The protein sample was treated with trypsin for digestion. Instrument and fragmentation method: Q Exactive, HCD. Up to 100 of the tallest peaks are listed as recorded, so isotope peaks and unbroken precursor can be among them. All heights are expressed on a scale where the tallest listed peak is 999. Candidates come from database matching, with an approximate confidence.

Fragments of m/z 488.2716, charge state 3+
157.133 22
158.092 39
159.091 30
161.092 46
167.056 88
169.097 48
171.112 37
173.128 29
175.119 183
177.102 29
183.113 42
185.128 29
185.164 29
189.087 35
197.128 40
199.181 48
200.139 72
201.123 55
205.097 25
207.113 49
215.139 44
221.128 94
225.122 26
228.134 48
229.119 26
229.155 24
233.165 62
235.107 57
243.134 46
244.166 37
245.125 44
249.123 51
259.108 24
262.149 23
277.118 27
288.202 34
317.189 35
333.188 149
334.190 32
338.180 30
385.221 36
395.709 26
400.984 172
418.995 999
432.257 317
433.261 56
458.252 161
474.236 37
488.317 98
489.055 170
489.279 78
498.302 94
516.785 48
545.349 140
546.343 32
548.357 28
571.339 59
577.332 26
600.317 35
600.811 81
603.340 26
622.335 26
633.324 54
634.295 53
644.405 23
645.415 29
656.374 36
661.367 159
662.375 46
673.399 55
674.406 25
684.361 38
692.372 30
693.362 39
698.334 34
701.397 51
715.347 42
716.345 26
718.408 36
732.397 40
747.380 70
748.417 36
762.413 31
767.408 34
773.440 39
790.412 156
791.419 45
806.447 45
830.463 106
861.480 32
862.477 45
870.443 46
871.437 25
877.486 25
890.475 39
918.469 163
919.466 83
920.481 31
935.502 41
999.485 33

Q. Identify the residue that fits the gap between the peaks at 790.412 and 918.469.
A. They sit 128.057 apart, and that matches glutamine (Q) (residue mass 128.059).

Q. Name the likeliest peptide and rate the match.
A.
1. IRDLYEQIVASR: 0.99

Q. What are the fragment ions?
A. y4 (432.257) | y1 (175.119) | b7 (918.469) | b5 (661.367) | b6 (790.412) | y3 (333.188) | b4 (498.302) | b7 isotope (919.466) | y4 isotope (433.261) | y6 (673.399) | b5 isotope (662.375) | b6 isotope (791.419) | y2-NH3 (245.125) | y1-NH3 (158.092) | a7 (890.475) | y6-NH3 (656.374) | b3 (385.221) | y3 isotope (334.190) | a6 (762.413) | b6++ (395.709) | y6 isotope (674.406) | y2 (262.149)

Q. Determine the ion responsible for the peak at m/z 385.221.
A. At m/z 385.221: b3, corresponding to the first 3 residues (IRD), charge 1+.

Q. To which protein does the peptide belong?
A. Phosphoribulokinase (LOC104236540, A0A1U7XQM8, Nicotiana sylvestris), residues 386 to 397 (other genes whose proteins hold it: 1).

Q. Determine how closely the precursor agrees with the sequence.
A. From the calculated m/z, 488.2719, an error of -0.7 ppm follows.